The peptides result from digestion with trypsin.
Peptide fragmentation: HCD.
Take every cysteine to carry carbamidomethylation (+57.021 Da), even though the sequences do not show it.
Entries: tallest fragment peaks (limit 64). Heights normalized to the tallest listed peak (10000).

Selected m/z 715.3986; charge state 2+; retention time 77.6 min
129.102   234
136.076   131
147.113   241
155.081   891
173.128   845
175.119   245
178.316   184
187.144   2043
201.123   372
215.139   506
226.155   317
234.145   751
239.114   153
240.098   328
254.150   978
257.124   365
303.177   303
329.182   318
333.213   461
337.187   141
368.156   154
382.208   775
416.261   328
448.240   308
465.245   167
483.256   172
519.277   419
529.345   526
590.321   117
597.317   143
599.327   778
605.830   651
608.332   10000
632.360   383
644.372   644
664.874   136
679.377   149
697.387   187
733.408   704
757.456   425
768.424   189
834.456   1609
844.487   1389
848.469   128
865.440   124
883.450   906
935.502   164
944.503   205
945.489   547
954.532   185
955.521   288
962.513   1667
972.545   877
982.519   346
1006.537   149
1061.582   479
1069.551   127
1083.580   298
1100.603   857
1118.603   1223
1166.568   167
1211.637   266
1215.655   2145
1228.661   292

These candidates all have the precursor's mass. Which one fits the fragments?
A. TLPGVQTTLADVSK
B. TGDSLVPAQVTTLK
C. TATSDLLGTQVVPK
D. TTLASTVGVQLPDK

Result: A, TLPGVQTTLADVSK. b and y ions matched in the spectrum: 16 for A, 3 for B, 2 for C and 2 for D.

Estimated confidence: confident
Labelled peaks:
m/z 608.332: y12^2+
m/z 1215.655: y12
m/z 187.144: a2
m/z 962.513: y9
m/z 834.456: y8
m/z 1118.603: y11
m/z 254.150: internal-PGV
m/z 155.081: internal-PG
m/z 1100.603: y11-H2O
m/z 599.327: y12-H2O^2+
m/z 382.208: internal-PGVQ
m/z 234.145: y2
m/z 733.408: y7
m/z 945.489: y9-NH3
m/z 215.139: b2
m/z 1061.582: y10
m/z 333.213: y3
m/z 519.277: y5
m/z 632.360: y6
m/z 448.240: y4
m/z 147.113: y1
m/z 129.102: y1-H2O
m/z 944.503: y9-H2O
m/z 697.387: b7
m/z 483.256: internal-PGVQT
m/z 679.377: b7-H2O
m/z 664.874: y13^2+
Likely also present: SIQQQSLDLLQR/2 at m/z 714.89, with y1 175.119, b2 201.123, y2 303.177, b3 329.182, y3 416.261, y4 529.345, y5 644.372, y6 757.456, y7 844.487, y8 972.545, y10 1228.661